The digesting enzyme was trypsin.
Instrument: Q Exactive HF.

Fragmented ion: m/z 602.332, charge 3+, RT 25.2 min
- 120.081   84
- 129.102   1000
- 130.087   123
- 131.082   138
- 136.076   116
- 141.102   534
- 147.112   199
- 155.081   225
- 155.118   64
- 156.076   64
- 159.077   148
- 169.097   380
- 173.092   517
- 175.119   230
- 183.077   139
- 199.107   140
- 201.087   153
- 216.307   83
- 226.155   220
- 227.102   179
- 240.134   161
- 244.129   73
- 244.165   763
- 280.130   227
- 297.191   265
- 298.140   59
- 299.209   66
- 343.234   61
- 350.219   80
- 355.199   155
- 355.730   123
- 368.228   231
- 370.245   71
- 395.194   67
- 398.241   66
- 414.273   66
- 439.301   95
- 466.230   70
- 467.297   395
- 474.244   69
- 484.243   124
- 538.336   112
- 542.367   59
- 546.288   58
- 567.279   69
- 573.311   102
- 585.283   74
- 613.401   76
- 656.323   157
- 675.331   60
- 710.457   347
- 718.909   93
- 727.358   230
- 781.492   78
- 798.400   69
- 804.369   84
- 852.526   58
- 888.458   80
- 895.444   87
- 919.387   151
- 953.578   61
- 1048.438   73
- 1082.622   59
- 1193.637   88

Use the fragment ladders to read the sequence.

The neutral mass calculated from the precursor m/z 602.332 and charge 3+ is 1803.974 Da.

For the y series, read from the C-terminus and start from water plus a proton (19.018):
y1 147.112: +128.094 = K
y2 244.165: +97.053 = P
y3 343.234: +99.069 = V
y4 414.273: +71.039 = A
y5 542.367: +128.094 = K
y6 613.401: +71.034 = A
y7 710.457: +97.056 = P
y8 781.492: +71.035 = A
y9 852.526: +71.034 = A
y10 953.578: +101.052 = T
y11 1082.622: +129.044 = E
Subtracting the last y ion from MH+: 722.36 = an open gap

Reading from the N-terminal end, the b series starts at a proton (1.007):
b2 201.087: +200.080 = a gap, perhaps A + E, or C + P
b3 298.140: +97.053 = P
b5 466.230: +168.090 = a gap, perhaps A + P

Given the precursor mass, the b ion at 466.230 and the y ion at 1082.622 break bonds that are 257.14 apart: a gap, perhaps E + K, or R + T

What the steps support is [gap 200.080]P[gap 168.090][gap 257.14]ETAAPAKAVPK; they leave the rest open.

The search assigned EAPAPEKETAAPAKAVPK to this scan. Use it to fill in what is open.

200.080: EA, 200.080 by calculation
168.090: AP, 168.090 by calculation
257.14: EK, 257.138 by calculation
Calculated mass 1803.973 Da; observed 1803.974 Da.

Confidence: high, 99%
What each peak is:
y1: 147.112
y2: 244.165
y3: 343.234
y4: 414.273
y5: 542.367
y6: 613.401
y7: 710.457
y7++: 355.730
y8: 781.492
y9: 852.526
y10: 953.578
y11: 1082.622
y14++: 718.909
b2: 201.087
b3: 298.140
b5: 466.230
y1-H2O: 129.102
y1-NH3: 130.087
y2-H2O: 226.155
b2-H2O: 183.077
b3-H2O: 280.130
a2: 173.092
APA internal: 240.134
TAA internal: 244.129
PAK internal: 297.191
KAV internal: 299.209
PEK internal: 355.199
APAK internal: 368.228
AKAV internal: 370.245
PAPE internal: 395.194
PAKAV internal: 467.297
PEKE internal: 484.243
PEKETA internal: 656.323